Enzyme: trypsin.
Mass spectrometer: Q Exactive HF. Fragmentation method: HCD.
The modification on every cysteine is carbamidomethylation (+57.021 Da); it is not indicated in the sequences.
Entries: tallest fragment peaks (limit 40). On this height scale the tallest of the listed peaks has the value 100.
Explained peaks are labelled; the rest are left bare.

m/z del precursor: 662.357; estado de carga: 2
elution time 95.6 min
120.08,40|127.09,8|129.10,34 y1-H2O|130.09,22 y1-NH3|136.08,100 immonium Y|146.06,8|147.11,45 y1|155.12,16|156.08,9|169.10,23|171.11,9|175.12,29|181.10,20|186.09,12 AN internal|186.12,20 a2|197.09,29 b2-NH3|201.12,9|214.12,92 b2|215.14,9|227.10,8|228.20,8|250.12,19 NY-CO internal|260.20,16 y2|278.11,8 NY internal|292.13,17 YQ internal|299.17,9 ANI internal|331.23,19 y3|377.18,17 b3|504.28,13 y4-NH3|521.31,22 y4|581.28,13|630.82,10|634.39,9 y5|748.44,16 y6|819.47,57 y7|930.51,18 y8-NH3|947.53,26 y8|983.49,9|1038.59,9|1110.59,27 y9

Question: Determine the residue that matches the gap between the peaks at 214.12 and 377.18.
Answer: Subtraction gives 163.06, which matches the residue mass of tyrosine (Y) (163.06).

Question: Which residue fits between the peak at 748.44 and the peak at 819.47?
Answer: That is a gap of 71.03, so it matches alanine (A) (residue mass 71.04).

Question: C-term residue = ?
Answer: Lysine, symbol K.

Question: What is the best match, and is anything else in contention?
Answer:
#1 VNYQANIW[+3.9949]ALK (fairly high)